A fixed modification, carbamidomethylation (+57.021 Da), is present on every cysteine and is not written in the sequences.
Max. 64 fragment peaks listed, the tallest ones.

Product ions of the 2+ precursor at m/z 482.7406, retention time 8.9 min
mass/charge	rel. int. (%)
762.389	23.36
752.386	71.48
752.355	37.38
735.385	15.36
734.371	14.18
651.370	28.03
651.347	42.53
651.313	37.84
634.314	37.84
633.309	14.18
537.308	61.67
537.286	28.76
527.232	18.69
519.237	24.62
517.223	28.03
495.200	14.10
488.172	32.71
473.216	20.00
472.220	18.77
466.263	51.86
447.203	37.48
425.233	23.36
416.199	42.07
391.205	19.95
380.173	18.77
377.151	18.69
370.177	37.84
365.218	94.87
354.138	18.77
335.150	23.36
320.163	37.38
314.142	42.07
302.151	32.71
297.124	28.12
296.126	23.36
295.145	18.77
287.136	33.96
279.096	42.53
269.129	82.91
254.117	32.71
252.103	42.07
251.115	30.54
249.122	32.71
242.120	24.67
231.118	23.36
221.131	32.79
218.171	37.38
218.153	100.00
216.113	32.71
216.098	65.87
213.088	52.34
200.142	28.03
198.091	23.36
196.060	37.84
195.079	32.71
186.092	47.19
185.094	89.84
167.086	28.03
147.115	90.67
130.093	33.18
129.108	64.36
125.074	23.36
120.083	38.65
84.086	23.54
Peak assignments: 120.083 Imm-F, 147.115 y1, 185.094 a2, 195.079 b2-H2O, 213.088 b2, 218.153 y2, 287.136 internal TNA, 296.126 b3-H2O, 302.151 internal ATF-H2O, 320.163 internal ATF, 365.218 y3, 425.233 y8^2+, 466.263 y4, 537.308 y5, 634.314 y6-NH3, 651.347 y6, 734.371 y7-H2O, 752.386 y7
Candidate: DPTNATFAK 99%
Mods: none | Molecular formula: C42H65N11O15 | Calculated monoisotopic mass: 963.4662 Da | Matched intensity: 39% | Cleavages seen: 8 of 8 | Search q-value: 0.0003 | Source protein: Aconitate hydratase B (acnB, A0ABD7CD37) | Location: 40-48 | Taxon: Helicobacter pylori | Measured neutral mass: 963.467 Da

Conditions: Cleavage enzyme: trypsin.